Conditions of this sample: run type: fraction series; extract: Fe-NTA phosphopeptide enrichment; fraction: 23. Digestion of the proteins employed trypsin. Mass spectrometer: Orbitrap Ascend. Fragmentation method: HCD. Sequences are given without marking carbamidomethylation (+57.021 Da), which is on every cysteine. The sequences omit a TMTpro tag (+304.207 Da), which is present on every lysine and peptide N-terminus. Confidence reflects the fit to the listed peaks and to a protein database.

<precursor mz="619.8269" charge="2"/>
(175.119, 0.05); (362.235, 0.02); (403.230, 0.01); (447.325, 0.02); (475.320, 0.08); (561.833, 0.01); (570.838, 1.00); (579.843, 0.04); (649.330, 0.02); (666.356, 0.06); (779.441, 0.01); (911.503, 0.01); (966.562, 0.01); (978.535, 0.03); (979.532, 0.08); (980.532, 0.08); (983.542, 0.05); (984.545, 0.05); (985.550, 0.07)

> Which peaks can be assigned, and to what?
y1 +R at 175.119 | y3 +VE at 403.230 | b1 +G at 362.235 | b2 +L at 475.320 | y6-H3PO4 at 666.356 | y7-H3PO4 at 779.441 | b7-H3PO4 at 966.562 | a2 at 447.325 | p-H3PO4^2 at 570.838

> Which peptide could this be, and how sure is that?
GLPPS[Phospho]VER - 99%

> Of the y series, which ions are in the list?
y1 and y3.

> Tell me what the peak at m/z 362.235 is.
Peak m/z 362.235 -> b1: the first residue (G), charge 1+.

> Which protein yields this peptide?
RNA binding motif protein, X-linked-like-1 (RBMXL1, Q96E39), residues 347 to 354.